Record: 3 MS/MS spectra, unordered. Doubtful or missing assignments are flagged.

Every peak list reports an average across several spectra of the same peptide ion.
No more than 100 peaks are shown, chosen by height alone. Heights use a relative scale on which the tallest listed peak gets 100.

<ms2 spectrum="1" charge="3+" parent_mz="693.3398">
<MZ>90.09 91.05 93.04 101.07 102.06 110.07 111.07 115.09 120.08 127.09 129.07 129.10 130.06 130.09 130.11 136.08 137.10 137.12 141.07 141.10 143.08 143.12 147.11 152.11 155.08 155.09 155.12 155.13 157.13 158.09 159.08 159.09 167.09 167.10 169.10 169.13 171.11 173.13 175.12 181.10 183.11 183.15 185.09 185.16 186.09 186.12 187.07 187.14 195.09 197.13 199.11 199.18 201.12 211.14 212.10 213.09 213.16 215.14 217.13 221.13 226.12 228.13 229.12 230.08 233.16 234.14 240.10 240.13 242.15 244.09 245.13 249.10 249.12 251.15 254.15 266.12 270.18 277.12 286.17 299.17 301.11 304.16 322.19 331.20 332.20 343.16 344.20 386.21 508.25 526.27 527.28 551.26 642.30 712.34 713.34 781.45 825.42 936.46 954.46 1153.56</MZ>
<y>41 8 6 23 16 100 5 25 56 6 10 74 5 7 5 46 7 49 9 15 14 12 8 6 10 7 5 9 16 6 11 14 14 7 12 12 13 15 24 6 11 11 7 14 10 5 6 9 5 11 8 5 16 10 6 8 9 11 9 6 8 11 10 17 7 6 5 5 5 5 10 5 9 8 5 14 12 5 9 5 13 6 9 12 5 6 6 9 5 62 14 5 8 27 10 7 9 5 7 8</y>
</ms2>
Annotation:
110.07: imm H
120.08: imm F
115.09: a2
175.12: y1
143.08: b2
228.13: a3
Putative peptide: AAIDN[+0.9840]AIHQAQELAN[+0.9840]GFHR
ID confidence: 0.15
Alternative assignments: AAIDN[+0.9840]AIHQ[+0.9840]AQELANGFHR - 0.10; AAIDNAIHQ[+0.9840]AQELAN[+0.9840]GFHR - 0.10; AAIDNAIHQAQ[+0.9840]ELAN[+0.9840]GFHR - 0.10
The fragments leave the site open.

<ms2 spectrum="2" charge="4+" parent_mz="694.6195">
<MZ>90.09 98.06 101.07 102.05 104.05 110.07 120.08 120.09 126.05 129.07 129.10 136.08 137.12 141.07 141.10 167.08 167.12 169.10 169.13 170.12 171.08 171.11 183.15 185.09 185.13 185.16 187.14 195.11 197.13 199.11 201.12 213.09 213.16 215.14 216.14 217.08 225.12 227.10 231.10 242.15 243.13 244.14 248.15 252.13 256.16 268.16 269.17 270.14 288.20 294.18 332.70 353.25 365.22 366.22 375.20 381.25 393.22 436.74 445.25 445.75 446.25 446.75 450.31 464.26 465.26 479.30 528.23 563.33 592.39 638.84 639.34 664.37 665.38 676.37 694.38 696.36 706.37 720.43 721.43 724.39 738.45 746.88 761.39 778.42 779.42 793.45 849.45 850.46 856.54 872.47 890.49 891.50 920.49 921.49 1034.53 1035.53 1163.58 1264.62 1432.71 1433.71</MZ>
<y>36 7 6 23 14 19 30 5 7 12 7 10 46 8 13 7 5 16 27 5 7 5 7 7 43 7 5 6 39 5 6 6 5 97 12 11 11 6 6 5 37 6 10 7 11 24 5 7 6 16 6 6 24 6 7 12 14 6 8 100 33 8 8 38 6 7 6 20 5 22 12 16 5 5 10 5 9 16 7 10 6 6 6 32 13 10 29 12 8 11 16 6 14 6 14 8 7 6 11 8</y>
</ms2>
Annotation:
215.14: a2
243.13: b2
365.22: y3-H2O
102.05: a1
110.07: imm H
720.43: b7
225.12: b2-H2O
721.43: b7 isotope
Putative peptide: ELLPPVALLEK[+0.9840]F[+0.9840]PATENAAN[+0.9840]TVAHAR
ID confidence: 0.20
Alternative assignments: ELLPPVALLEK[+0.9840]F[+0.9840]PATEN[+0.9840]AANTVAHAR - 0.20; ELLPPVALLEK[+0.9840]F[+0.9840]PATENAANTVAHAR[+0.9840] - 0.15
The fragments leave the site open.

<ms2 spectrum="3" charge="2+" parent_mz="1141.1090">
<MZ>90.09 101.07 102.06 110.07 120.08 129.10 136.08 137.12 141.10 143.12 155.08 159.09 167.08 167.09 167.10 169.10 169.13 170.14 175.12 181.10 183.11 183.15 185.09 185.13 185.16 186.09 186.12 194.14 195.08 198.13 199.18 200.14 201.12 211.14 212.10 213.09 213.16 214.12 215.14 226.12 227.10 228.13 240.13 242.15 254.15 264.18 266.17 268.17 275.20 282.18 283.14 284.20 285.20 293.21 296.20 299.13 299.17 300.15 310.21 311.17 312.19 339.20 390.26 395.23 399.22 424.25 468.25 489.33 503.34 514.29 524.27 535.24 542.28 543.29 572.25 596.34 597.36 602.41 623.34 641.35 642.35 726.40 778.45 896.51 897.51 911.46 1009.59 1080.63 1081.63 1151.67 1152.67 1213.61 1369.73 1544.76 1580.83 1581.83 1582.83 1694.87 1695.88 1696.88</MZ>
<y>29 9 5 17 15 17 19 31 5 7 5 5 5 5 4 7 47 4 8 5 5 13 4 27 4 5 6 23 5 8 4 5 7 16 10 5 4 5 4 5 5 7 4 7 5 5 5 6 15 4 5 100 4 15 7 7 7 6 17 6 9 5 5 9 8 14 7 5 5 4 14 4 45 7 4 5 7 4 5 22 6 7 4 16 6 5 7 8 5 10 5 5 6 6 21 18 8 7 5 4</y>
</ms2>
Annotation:
169.13: b2-H2O
641.35: b13++
275.20: y2
268.17: b3-H2O
489.33: y4
390.26: y3
Putative peptide: GK[+0.9840]VPVIN[+0.9840]PNSMAALGIEVVDVR[+0.9840]
ID confidence: 0.45
Alternative assignments: GK[+0.9840]VPVINPN[+0.9840]SMAALGIEVVDVR[+0.9840] - 0.25
The fragments leave the site open.

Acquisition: Sampled organism(s): Escherichia coli. Dissociation method: HCD. Expect fragment mass errors of up to 0.5 m/z.